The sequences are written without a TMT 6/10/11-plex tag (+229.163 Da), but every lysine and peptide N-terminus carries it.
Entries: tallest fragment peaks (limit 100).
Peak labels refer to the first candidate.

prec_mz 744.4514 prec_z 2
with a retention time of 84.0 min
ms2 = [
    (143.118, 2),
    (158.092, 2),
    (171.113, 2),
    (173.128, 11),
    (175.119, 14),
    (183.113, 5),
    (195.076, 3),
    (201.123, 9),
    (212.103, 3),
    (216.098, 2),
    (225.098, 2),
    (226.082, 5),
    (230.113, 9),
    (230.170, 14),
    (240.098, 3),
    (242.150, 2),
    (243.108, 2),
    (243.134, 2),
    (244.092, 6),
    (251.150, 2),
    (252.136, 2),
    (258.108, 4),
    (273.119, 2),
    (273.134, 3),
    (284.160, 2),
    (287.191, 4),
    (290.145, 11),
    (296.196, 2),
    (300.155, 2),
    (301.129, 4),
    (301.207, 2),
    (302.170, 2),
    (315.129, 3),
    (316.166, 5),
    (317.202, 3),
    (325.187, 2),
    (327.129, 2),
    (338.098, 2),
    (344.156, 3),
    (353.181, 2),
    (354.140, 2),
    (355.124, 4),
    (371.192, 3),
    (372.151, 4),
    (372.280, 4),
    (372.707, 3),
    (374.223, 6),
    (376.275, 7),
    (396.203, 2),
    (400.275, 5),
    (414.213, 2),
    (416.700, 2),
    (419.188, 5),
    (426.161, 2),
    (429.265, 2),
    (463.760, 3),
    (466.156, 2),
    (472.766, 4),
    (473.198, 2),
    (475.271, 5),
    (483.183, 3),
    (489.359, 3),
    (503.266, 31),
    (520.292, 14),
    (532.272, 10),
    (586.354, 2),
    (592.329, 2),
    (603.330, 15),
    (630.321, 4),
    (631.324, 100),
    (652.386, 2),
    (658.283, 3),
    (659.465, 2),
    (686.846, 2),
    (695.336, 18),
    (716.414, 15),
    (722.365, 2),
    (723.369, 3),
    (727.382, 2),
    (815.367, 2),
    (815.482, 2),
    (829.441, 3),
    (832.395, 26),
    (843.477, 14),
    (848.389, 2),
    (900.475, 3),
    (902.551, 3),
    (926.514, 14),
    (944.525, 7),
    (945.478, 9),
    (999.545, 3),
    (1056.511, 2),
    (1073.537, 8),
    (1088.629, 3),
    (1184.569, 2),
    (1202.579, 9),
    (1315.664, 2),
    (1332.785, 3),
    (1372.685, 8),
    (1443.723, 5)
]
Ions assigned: 230.170 whole tag; 287.191 b1; 372.280 a2; 376.275 y1; 400.275 b2; 489.359 y2; 586.354 b3; 659.465 y4; 829.441 b6; 900.475 b7; 902.551 y7; 999.545 b8; 1088.629 y8
Proposed peptides:
1. GIWGGEAVIK, 90%
Mods: only the fixed ones; Molecular formula: C64[13C]8H116N14[15N]2O17; Monoisotopic mass: 1486.8913 Da; Precursor mass error: -2.1 ppm; Share of listed intensity explained: 9%; Cleavages seen: 7 of 9; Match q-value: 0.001; Source protein: Large ribosomal subunit protein bL28m (mRpL28, Q9VMX0); Species: Drosophila melanogaster; Observed mass: 1486.888 Da; Order taken from the database: G4-E6

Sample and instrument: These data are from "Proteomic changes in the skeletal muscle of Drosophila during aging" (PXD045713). The material is from Drosophila melanogaster. Thoraces (50 per sample) homogenised in 8 M urea, LysC/trypsin digestion, TMT 10-plex labelling, pooled, basic pH reverse-phase fractionation, acidic pH C18 nanoLC-MS/MS on Orbitrap Fusion, data-dependent HCD. Experimental condition: run type: fraction series; strain: w1118; material: thorax (skeletal muscle), male; mixed conditions: age 1 week and 8 weeks; fraction: 3. The proteins underwent trypsin digestion. The instrument was Orbitrap Fusion, and the fragmentation method was HCD.